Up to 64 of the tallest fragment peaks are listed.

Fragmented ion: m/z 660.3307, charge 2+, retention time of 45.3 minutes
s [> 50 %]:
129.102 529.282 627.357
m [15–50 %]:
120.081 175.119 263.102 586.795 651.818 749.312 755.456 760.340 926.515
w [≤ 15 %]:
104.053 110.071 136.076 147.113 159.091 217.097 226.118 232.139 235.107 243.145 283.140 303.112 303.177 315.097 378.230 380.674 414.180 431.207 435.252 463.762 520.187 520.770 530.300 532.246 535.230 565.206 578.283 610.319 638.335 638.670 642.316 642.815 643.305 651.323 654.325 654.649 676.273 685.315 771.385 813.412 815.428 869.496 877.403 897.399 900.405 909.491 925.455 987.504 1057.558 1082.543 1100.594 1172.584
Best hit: FDMGNKPNLQR, 99%
Modified residues: none
Formula: C56H90N18O17S
Error: +1.2 ppm
Cleavages seen: 9 of 10
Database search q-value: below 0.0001
Stretches of unproven order: N8-L9
Ions assigned: 104.053 imm M, 120.081 imm F, 175.119 y1, 235.107 a2, 263.102 b2, 303.112 internal-MGN, 303.177 y2, 378.230 y6²⁺, 431.207 internal-MGNK, 435.252 y7²⁺, 463.762 y8²⁺, 520.770 y9-NH3²⁺, 529.282 y9²⁺, 530.300 y4, 565.206 b5, 578.283 y10-NH3²⁺, 586.795 y10²⁺, 627.357 y5, 651.323 precursor-H2O²⁺, 651.818 precursor-NH3²⁺, 676.273 b6-NH3, 755.456 y6, 869.496 y7, 909.491 y8-NH3, 926.515 y8, 1057.558 y9, 1172.584 y10
Likely also present: KNDLTGSVTAIKPDEM[Oxidation]NK, charge 3, m/z 659.67; its peaks: 147.113 y1, 243.145 b2, 749.312 y6, 815.428 b8, 877.403 y7, 987.504 b10, 1100.594 b11

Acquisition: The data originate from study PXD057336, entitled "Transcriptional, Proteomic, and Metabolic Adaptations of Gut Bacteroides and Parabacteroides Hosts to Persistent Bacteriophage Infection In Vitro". Digestion: trypsin. The peptide ions were fragmented by HCD; the mass spectrometer was Orbitrap Exploris 480.